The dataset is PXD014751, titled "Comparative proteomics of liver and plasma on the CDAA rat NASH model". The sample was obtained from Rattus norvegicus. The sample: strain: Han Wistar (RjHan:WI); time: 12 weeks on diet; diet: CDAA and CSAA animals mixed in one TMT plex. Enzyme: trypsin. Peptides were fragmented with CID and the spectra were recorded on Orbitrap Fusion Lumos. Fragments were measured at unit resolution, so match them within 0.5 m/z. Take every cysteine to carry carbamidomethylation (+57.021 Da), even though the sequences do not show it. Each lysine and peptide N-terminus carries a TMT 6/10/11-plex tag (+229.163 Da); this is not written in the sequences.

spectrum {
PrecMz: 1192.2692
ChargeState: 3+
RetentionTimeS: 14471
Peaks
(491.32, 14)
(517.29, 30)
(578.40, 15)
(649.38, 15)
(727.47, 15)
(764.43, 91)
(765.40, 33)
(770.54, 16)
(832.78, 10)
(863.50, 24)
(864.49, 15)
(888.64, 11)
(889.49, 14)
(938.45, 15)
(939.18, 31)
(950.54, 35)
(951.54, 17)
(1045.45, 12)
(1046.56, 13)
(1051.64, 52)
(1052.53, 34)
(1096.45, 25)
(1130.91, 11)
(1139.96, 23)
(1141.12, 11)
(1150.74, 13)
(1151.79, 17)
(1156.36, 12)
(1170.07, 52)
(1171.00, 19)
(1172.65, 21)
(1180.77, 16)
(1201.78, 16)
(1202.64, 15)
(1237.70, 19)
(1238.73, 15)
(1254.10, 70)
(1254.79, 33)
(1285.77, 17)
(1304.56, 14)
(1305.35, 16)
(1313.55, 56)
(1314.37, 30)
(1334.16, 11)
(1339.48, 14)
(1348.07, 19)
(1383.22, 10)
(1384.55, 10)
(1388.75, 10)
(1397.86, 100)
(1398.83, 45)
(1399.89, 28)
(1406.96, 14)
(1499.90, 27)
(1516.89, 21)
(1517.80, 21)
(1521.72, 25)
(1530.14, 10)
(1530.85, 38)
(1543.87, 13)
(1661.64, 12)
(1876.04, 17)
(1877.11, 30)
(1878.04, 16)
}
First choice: VLDVACGTGVDSIM(+15.99)LVEEGFSVTSVDASDK
P(correct): 99%
Mods: oxidation on M14
Elemental formula: C147[13C]8H254N34[15N]2O55S2
Matched intensity: 43%
Source protein: Glycine N-methyltransferase (Gnmt, P13255)
Measured neutral mass: 3573.786 Da
Order not fixed by the main ion series: V1-A5, C6-T8, G9-V10, D11-I13, M14-V16, E17-G19, D29-K30
What each peak is:
491.32	y(2)
578.40	y(3)
649.38	y(4)
727.47	b(5)
764.43	y(5)
765.40	y(5) M+1
863.50	y(6)
864.49	y(6) M+1
938.45	b(16)^2+
950.54	y(7)
951.54	y(7) M+1
1045.45	b(8)
1051.64	y(8)
1052.53	y(8) M+1
1096.45	b(19)^2+
1150.74	y(9)
1170.07	b(20)^2+
1201.78	b(10)
1202.64	b(10) M+1
1237.70	y(10)
1238.73	y(10) M+1
1313.55	b(23)^2+
1516.89	b(13)
1517.80	b(13) M+1
1876.04	b(16)